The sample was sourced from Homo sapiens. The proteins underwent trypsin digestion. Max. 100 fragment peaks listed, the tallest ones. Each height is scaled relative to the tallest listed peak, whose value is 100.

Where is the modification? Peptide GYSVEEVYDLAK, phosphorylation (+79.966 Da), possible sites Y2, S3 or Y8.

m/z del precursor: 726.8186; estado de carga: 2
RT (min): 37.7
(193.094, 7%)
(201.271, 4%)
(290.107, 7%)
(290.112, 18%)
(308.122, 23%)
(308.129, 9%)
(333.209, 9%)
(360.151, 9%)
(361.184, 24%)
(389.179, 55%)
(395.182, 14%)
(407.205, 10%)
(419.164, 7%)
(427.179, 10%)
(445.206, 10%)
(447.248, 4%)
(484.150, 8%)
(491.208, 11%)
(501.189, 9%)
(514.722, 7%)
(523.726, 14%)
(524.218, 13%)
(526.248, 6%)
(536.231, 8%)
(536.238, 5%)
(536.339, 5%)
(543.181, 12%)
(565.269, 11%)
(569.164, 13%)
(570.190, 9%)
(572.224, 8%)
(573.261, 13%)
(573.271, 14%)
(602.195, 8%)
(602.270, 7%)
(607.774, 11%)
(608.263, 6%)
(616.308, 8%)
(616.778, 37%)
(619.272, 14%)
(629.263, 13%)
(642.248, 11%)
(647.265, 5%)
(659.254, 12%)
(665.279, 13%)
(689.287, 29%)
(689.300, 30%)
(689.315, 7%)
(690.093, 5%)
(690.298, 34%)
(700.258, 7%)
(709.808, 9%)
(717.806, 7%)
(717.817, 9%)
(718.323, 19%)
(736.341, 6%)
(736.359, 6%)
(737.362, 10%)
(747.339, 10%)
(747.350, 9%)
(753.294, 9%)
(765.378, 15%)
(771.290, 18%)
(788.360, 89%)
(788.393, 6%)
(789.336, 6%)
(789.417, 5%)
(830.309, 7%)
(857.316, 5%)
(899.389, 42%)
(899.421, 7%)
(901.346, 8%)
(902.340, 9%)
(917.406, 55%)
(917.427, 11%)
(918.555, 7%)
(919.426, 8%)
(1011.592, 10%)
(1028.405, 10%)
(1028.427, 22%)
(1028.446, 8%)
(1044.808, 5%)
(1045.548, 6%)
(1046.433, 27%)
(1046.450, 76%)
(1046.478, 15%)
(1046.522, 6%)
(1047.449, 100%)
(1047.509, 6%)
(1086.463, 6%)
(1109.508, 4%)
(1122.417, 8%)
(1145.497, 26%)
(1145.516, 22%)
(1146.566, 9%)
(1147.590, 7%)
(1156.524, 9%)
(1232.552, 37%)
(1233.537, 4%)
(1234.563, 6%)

Site: Y8. Peptide: GYSVEEVY[Phospho]DLAK. What is seen for y(6) at 788.360, y(7) at 917.406 and y(8) at 1046.450 fits Y8 and does not fit S3. A fit to y(6) at 788.360, y(7) at 917.406 and y(8) at 1046.450 is obtained with Y8 and not with Y2.

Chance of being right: 99%
Ion assignments: 1047.449 -> y(8) iso1, 788.360 -> y(6), 1046.450 -> y(8), 917.406 -> y(7), 389.179 -> b(4)-H2O, 899.389 -> y(7)-H2O, 616.778 -> y(10)++, 1232.552 -> y(10), 689.300 -> y(11)-H2O++, 689.287 -> y(5), 308.122 -> b(3), 1028.427 -> y(8)-H2O, 1145.516 -> y(9), 290.112 -> b(3)-H2O, 523.726 -> y(8)++, 665.279 -> b(6), 573.261 -> y(9)++, 607.774 -> y(10)-H2O++, 717.817 -> prec-H2O++, 1122.417 -> b(9), 193.094 -> a(2), 514.722 -> y(8)-H2O++, 608.263 -> y(10)-NH3++, 536.238 -> b(5), 647.265 -> b(6)-H2O